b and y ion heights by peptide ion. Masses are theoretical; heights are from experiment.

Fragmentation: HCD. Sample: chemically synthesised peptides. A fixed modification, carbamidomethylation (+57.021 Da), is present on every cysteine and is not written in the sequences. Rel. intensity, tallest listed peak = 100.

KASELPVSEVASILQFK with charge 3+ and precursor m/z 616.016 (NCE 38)
147.113 18 y1
200.139 3 b2
287.171 3 b3
294.181 45 y2
313.679 16 b6++
406.729 2 b8++
416.214 10 b4
422.240 25 y3
529.298 100 b5
535.324 47 y4
626.351 12 b6
648.408 14 y5
725.419 29 b7
735.440 41 y6
806.477 55 y7
812.451 15 b8
905.545 11 y8
941.494 61 b9
1040.562 3 b10
1121.620 3 y10

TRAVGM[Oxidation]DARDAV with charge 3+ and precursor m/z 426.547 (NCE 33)
118.086 26 y1
189.123 3 y2
243.145 2 b5++
258.156 9 b2
316.663 3 b6++
329.193 18 b3
374.176 2 b7++
397.179 2 y7++
428.262 22 b4
460.251 23 y4
485.283 100 b5
487.745 3 b9++
531.289 40 y5
545.259 74 b10++
580.777 19 b11++
632.318 4 b6
646.315 53 y6
747.345 8 b7
793.351 1 y7
850.372 2 y8

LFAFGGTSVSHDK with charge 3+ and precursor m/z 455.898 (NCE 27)
147.113 5 y1
243.619 1 y4++
261.160 47 b2
262.140 9 y2
293.153 2 y5++
332.197 10 b3
336.669 6 y6++
387.193 4 y7++
399.199 13 y3
415.704 8 y8++
444.215 36 y9++
486.231 40 y4
517.749 64 y10++
553.267 50 y11++
585.299 17 y5
626.801 16 y12++
672.331 32 y6
773.379 14 y7
830.400 21 y8
887.422 100 y9
1034.490 15 y10
1105.527 2 y11